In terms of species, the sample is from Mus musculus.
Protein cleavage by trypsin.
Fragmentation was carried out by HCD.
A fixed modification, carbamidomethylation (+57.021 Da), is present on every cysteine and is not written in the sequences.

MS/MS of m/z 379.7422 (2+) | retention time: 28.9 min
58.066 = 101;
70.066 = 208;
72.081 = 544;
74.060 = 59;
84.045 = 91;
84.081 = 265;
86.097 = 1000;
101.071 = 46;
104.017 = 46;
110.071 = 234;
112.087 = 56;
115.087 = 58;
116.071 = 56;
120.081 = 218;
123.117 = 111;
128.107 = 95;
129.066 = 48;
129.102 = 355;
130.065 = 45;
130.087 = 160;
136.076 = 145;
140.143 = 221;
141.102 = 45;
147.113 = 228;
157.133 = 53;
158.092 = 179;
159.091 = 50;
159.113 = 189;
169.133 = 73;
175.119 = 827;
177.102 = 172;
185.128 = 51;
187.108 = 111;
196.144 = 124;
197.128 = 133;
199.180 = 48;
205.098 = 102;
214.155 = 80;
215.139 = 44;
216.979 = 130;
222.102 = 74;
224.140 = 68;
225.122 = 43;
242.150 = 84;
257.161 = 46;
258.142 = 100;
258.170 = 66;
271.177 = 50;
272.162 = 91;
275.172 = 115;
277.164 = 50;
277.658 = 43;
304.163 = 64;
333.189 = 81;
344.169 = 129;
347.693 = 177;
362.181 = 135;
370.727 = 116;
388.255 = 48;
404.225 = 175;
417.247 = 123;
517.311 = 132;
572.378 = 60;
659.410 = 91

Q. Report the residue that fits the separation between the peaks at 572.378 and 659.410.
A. The gap is 87.032, which matches serine (S), residue mass 87.032.

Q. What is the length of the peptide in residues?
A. Residue count: 7.

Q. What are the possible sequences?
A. VSALIQK, confident, 99%

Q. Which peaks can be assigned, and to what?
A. 72.08 is imm(V), 84.05 is imm(Q-NH3), 84.08 is imm(K-NH3), 86.10 is imm(L/I), 101.07 is imm(Q), 129.10 is y(1)-H2O, 130.09 is y(1)-NH3, 147.11 is y(1), 159.11 is a(2), 187.11 is b(2), 257.16 is y(2)-H2O, 258.14 is b(3), 272.16 is SAL internal, 275.17 is y(2), 388.26 is y(3), 572.38 is y(5), 659.41 is y(6)

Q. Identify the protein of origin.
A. Bleomycin hydrolase (Blmh, Q8R016), residues 11 to 17.

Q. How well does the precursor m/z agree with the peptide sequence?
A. A theoretical m/z of 379.7422 puts the error at +0.1 ppm.

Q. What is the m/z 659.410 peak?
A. The peak at m/z 659.410 is assigned to y(6), which represents the last 6 residues (SALIQK), charge 1+.